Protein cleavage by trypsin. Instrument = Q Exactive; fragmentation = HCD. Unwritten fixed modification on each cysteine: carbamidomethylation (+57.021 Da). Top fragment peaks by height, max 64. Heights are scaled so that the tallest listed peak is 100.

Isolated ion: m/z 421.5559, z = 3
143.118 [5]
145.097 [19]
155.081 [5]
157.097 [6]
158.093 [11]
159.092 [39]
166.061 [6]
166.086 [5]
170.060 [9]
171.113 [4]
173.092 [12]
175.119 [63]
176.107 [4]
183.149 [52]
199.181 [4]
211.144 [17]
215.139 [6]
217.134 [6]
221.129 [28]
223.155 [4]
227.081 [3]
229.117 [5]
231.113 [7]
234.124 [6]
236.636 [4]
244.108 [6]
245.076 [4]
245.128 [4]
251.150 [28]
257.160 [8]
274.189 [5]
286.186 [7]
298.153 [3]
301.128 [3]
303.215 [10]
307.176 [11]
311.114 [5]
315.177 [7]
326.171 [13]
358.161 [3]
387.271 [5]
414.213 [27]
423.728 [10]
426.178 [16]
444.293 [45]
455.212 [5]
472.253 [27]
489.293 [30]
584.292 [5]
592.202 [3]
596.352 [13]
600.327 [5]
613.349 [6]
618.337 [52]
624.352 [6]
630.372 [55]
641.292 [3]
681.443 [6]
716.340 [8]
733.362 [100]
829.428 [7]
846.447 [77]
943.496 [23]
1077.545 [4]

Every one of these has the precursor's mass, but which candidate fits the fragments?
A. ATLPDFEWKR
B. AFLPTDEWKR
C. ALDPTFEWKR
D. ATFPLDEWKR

(D)
Count the b and y ions that match: 5 for A, 5 for B, 4 for C and 10 for D.

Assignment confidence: almost certain
Fragment matches:
145.097  a2
155.081  b2-18
158.093  y1-17
159.092  W immonium
173.092  b2
175.119  y1
183.149  internal PL-28
211.144  internal PL
217.134  internal FP-28
229.117  internal LD
236.636  y3-17^2
245.076  internal DE
245.128  internal FP
286.186  y2-17
303.215  y2
326.171  internal PLD
358.161  internal LDE
423.728  y6^2
455.212  internal PLDE
472.253  y7^2
489.293  y3
600.327  y4-18
618.337  y4
641.292  internal PLDEW
716.340  y5-17
733.362  y5
829.428  y6-17
846.447  y6
943.496  y7